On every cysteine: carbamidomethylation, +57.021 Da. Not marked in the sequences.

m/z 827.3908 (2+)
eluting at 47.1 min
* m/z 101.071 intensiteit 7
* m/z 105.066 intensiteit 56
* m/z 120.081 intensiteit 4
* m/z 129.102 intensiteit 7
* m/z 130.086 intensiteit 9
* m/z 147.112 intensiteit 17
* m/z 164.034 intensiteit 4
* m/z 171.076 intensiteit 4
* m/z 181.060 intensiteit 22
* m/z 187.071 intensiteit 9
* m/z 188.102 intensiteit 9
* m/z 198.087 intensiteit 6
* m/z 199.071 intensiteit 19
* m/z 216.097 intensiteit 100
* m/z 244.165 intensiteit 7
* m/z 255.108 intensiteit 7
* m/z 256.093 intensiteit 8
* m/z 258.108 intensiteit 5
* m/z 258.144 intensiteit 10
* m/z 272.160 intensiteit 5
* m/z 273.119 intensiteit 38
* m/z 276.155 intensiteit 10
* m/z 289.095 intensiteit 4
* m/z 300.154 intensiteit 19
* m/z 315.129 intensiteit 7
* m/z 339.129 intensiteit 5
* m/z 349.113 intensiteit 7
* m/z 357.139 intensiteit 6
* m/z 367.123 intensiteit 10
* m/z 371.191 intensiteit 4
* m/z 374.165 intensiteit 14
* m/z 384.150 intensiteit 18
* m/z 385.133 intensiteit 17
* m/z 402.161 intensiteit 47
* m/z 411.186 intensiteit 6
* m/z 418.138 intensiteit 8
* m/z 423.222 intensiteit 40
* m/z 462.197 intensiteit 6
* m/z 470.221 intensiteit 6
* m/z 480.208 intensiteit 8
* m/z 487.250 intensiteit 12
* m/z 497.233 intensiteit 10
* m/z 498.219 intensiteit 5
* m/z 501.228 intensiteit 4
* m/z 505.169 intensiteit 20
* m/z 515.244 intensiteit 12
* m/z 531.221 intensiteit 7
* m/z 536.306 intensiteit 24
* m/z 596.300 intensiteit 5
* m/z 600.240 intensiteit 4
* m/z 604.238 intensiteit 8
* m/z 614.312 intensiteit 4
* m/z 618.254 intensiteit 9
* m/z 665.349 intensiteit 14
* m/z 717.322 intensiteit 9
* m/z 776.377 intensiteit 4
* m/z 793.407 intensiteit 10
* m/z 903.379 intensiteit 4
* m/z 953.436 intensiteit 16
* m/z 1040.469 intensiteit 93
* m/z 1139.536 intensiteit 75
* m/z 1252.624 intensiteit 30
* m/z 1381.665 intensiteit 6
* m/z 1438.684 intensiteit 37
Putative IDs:
1. SQGEIVSCQEIFEK (0.99)
Molecular formula: C70H112N18O26S
Theoretical neutral mass: 1652.7716 Da
Intensity explained: 81%
Bonds covered: 12 of 13
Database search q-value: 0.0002
Order taken from the database: S1-Q2
Assignments:
* m/z 101.071 intensiteit 7 <immonium Q>
* m/z 105.066 intensiteit 56 <none>
* m/z 120.081 intensiteit 4 <immonium F>
* m/z 129.102 intensiteit 7 <y1-H2O>
* m/z 130.086 intensiteit 9 <y1-NH3>
* m/z 147.112 intensiteit 17 <y1>
* m/z 164.034 intensiteit 4 <none>
* m/z 171.076 intensiteit 4 <none>
* m/z 181.060 intensiteit 22 <none>
* m/z 187.071 intensiteit 9 <int. GE>
* m/z 188.102 intensiteit 9 <a2>
* m/z 198.087 intensiteit 6 <b2-H2O>
* m/z 199.071 intensiteit 19 <b2-NH3>
* m/z 216.097 intensiteit 100 <b2>
* m/z 244.165 intensiteit 7 <none>
* m/z 255.108 intensiteit 7 <b3-H2O>
* m/z 256.093 intensiteit 8 <b3-NH3>
* m/z 258.108 intensiteit 5 <int. QE>
* m/z 258.144 intensiteit 10 <y2-H2O>
* m/z 272.160 intensiteit 5 <none>
* m/z 273.119 intensiteit 38 <b3>
* m/z 276.155 intensiteit 10 <y2>
* m/z 289.095 intensiteit 4 <int. CQ>
* m/z 300.154 intensiteit 19 <int. GEI>
* m/z 315.129 intensiteit 7 <int. QGE>
* m/z 339.129 intensiteit 5 <none>
* m/z 349.113 intensiteit 7 <none>
* m/z 357.139 intensiteit 6 <none>
* m/z 367.123 intensiteit 10 <none>
* m/z 371.191 intensiteit 4 <int. QEI>
* m/z 374.165 intensiteit 14 <a4>
* m/z 384.150 intensiteit 18 <b4-H2O>
* m/z 385.133 intensiteit 17 <b4-NH3>
* m/z 402.161 intensiteit 47 <b4>
* m/z 411.186 intensiteit 6 <none>
* m/z 418.138 intensiteit 8 <int. CQE>
* m/z 423.222 intensiteit 40 <y3>
* m/z 462.197 intensiteit 6 <none>
* m/z 470.221 intensiteit 6 <none>
* m/z 480.208 intensiteit 8 <none>
* m/z 487.250 intensiteit 12 <a5>
* m/z 497.233 intensiteit 10 <b5-H2O>
* m/z 498.219 intensiteit 5 <b5-NH3>
* m/z 501.228 intensiteit 4 <none>
* m/z 505.169 intensiteit 20 <int. SCQE>
* m/z 515.244 intensiteit 12 <b5>
* m/z 531.221 intensiteit 7 <int. CQEI>
* m/z 536.306 intensiteit 24 <y4>
* m/z 596.300 intensiteit 5 <b6-H2O>
* m/z 600.240 intensiteit 4 <none>
* m/z 604.238 intensiteit 8 <none>
* m/z 614.312 intensiteit 4 <b6>
* m/z 618.254 intensiteit 9 <none>
* m/z 665.349 intensiteit 14 <y5>
* m/z 717.322 intensiteit 9 <none>
* m/z 776.377 intensiteit 4 <y6-NH3>
* m/z 793.407 intensiteit 10 <y6>
* m/z 903.379 intensiteit 4 <none>
* m/z 953.436 intensiteit 16 <y7>
* m/z 1040.469 intensiteit 93 <y8>
* m/z 1139.536 intensiteit 75 <y9>
* m/z 1252.624 intensiteit 30 <y10>
* m/z 1381.665 intensiteit 6 <y11>
* m/z 1438.684 intensiteit 37 <y12>

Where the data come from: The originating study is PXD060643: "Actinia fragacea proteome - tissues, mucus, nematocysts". Biological source: Actinia fragacea. Sample details: material: nematocysts; extract: SDT buffer protein extract, trypsin digest. Peptides were generated by digestion with trypsin. The mass spectrometer was Q Exactive HF.